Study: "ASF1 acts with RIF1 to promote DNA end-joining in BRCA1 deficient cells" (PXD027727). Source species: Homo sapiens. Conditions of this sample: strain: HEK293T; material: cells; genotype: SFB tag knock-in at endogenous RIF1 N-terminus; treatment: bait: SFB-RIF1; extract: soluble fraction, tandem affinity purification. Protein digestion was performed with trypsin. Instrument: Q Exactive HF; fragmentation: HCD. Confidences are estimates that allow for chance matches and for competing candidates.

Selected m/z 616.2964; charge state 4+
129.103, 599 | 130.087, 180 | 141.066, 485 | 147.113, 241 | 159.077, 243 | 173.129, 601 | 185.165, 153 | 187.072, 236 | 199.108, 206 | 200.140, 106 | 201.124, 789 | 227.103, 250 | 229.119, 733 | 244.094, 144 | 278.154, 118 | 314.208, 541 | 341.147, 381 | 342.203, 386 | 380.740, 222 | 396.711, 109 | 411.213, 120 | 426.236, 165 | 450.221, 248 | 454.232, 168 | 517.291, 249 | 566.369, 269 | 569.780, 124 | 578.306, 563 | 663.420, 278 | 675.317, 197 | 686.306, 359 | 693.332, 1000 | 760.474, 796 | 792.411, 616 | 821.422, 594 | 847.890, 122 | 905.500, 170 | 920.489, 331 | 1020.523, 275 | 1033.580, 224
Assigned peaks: 129.103 -> y1-H2O | 130.087 -> y1-NH3 | 147.113 -> y1 | 159.077 -> a2 | 187.072 -> b2 | 341.147 -> internal-PEN | 396.711 -> y7++ | 450.221 -> y4 | 454.232 -> internal-PENI | 569.780 -> y21++++ | 792.411 -> y7 | 847.890 -> y16++ | 905.500 -> y8 | 1020.523 -> y9
Proposed peptide: ADPENIKSEGDGTQDIVDKSSEK
Chance of being right: 0.90
Taxon: Homo sapiens | Precursor neutral mass: 2461.156 Da
Probably mixed in: VEIMPPPPKPK (2+), giving 229.119 -> b2 | 342.203 -> b3 | 566.369 -> y5 | 663.420 -> y6 | 760.474 -> y7